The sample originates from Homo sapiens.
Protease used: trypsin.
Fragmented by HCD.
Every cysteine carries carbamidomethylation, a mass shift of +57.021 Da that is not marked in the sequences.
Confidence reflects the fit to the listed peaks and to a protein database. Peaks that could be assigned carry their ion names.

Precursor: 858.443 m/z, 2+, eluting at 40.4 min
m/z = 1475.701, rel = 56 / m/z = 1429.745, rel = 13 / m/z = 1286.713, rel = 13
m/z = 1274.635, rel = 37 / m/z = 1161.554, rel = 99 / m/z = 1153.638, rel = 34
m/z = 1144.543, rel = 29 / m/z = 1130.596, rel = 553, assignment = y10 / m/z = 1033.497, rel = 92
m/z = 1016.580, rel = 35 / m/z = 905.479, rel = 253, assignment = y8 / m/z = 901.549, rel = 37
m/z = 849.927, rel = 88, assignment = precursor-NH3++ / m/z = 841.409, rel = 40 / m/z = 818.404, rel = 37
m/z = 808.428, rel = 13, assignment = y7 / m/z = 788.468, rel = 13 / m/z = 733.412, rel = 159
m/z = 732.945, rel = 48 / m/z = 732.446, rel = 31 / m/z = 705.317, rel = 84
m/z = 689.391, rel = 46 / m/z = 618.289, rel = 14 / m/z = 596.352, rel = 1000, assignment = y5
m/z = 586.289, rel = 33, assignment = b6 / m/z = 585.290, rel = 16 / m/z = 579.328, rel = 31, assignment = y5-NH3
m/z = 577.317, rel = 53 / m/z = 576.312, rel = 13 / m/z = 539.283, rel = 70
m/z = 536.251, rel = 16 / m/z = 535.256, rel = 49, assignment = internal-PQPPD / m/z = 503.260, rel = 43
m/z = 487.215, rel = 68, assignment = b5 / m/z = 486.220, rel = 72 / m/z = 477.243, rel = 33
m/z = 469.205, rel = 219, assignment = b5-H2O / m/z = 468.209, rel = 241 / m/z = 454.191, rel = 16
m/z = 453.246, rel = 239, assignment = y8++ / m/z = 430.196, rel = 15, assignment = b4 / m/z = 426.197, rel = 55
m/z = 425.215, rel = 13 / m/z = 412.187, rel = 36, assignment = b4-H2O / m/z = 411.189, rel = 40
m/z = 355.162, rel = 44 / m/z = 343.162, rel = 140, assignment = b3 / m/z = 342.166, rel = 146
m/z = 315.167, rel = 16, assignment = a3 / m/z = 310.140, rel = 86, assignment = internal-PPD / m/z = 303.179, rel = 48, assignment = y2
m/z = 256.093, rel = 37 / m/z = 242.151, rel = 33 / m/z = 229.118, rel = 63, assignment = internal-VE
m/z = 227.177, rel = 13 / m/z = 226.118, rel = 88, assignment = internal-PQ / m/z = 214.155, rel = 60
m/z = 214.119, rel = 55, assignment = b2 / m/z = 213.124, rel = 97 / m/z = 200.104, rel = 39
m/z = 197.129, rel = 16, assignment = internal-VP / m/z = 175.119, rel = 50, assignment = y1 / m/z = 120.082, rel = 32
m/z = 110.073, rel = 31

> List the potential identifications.
[Carbamyl]-AVESGVPQPPDPPVQR
P(correct): 0.99